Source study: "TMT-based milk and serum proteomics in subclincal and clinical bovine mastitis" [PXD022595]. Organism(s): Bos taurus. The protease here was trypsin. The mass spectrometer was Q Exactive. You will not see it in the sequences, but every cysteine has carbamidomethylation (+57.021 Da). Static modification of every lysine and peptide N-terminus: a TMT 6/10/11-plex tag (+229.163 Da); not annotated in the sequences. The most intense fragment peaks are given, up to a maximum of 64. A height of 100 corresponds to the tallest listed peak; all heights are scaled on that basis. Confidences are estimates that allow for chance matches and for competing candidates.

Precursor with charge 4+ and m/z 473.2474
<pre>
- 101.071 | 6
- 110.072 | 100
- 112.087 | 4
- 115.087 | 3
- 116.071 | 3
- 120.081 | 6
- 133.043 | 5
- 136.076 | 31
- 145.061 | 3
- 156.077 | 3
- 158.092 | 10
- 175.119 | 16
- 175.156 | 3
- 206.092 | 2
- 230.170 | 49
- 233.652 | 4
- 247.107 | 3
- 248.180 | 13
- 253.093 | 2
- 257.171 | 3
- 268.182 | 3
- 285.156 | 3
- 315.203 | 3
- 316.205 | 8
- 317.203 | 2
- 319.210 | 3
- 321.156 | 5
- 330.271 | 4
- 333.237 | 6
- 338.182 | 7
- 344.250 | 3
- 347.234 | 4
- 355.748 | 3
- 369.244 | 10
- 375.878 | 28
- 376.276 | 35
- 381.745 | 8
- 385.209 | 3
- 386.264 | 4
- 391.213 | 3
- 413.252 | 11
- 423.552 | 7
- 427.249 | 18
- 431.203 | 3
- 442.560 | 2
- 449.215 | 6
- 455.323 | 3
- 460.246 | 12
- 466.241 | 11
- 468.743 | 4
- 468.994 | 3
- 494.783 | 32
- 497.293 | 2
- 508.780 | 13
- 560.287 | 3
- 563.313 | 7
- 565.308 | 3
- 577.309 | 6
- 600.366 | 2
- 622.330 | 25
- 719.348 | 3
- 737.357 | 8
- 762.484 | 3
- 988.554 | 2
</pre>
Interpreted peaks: {"y1+": 175.119, "y2+": 338.182, "y3+": 466.241, "y4+": 565.308, "y5+": 622.330, "y6+": 737.357, "b4++": 347.234, "b5++": 427.249, "b6++": 508.780, "b7++": 577.309, "b7+++": 385.209, "b8+++": 423.552, "b9+++": 442.560, "y1-NH3+": 158.092, "y2-NH3+": 321.156, "y3-NH3+": 449.215, "b2-NH3++": 233.652, "p-H2O++++": 468.743, "p-NH3++++": 468.994, "HN(deam) internal": 253.093, "GVQ internal": 285.156, "imm. Q": 101.071, "imm. H": 110.072, "imm. R-NH3": 112.087, "imm. C(cam)": 133.043, "imm. Y": 136.076, "intact tag": 230.170}
ID: RPPLCYHN(deam)GVQYR
Confidence in the match: 0.99
Modifications: deamidation on N8 | Calculated mass: 1888.9569 Da | Share of listed intensity explained: 59% | Bonds covered: 9 of 12 | From protein: Thrombospondin-1 (THBS1, Q28178) | Neutral mass: 1888.960 Da | Order not shown by the fragments: R1-L4